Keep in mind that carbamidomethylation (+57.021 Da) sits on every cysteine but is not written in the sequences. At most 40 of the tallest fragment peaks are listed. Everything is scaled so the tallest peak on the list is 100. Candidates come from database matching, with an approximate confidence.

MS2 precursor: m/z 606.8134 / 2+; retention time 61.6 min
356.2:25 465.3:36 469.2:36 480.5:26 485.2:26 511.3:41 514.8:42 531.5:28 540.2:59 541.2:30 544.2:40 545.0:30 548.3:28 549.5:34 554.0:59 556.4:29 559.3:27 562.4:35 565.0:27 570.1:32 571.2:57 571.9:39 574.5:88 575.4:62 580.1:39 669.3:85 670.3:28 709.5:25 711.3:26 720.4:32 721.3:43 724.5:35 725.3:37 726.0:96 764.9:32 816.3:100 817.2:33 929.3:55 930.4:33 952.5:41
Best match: LAVLM[Oxidation]EAQCR[Label:13C(6)], 99%
Mods: oxidation on M5 and a heavy SILAC label on R10
Chemical formula: C43[13C]6H87N15O16S2
Mass error: +2.0 ppm
Matched intensity: 33%
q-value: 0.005
Organism: Homo sapiens
Residues whose order the peaks leave open: L1-A2, Q8-R10
Fragment assignments:
  469.2 y3
  540.2 y4
  669.3 y5
  816.3 y6
  929.3 y7
  465.3 y7++
  514.8 y8++
  544.2 b5
  670.3 y5 isotope
  817.2 y6 isotope
  930.4 y7 isotope

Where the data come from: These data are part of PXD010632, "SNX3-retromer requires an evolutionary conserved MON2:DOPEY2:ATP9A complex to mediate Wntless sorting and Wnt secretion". The biological material was derived from Homo sapiens. Sample conditions: strain: RPE-1; material: cell lysate; extract: GFP nanotrap immunoprecipitation; silac channels: GFP (light), GFP-SNX3 (medium), GFP-SNX12 (heavy). Enzyme used for proteolysis: trypsin. Fragmentation was carried out by CID, with LTQ Orbitrap Velos as the instrument. The fragment scans are low resolution (about ±0.5 m/z).